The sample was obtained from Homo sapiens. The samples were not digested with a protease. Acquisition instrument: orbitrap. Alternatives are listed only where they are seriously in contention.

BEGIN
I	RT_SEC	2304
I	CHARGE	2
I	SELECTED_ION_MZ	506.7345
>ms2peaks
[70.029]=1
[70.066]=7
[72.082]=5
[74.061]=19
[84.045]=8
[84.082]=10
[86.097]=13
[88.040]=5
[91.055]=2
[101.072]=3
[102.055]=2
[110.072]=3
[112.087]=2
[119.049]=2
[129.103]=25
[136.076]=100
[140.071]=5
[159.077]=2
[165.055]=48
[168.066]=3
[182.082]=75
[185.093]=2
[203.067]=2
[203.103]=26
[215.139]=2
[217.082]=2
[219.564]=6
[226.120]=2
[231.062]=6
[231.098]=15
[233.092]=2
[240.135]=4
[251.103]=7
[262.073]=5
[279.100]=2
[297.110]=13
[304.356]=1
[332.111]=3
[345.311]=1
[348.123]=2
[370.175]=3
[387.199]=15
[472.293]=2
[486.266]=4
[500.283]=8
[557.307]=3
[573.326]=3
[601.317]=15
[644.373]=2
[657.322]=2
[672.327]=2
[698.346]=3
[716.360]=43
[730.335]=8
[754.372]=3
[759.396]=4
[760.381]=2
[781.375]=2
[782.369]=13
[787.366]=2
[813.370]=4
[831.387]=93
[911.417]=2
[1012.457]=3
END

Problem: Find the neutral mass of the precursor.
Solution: 1011.454 Da, where the mass equals 2 times (m/z − 1.00728).

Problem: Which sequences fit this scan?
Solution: TERLTDDY
P(correct): 99%

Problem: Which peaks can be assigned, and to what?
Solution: 136.076 (immonium Y) | 831.387 (b7) | 182.082 (y1) | 716.360 (b6) | 203.103 (a2) | 74.061 (a1) | 387.199 (b3) | 231.098 (b2) | 297.110 (y2) | 86.097 (immonium L/I) | 782.369 (y6) | 84.045 (immonium E-H2O) | 500.283 (b4) | 231.062 (int DD) | 88.040 (immonium D) | 486.266 (int RLTD) | 813.370 (b7-H2O) | 1012.457 (precursor) | 370.175 (b3-NH3) | 698.346 (b6-H2O) | 332.111 (int TDD) | 279.100 (y2-H2O) | 215.139 (int LT) | 217.082 (int TD) | 102.055 (immonium E) | 472.293 (a4) | 203.067 (int DD-CO) | 911.417 (y7) | 112.087 (immonium R-NH3)

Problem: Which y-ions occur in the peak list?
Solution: y1, y2, y6 and y7.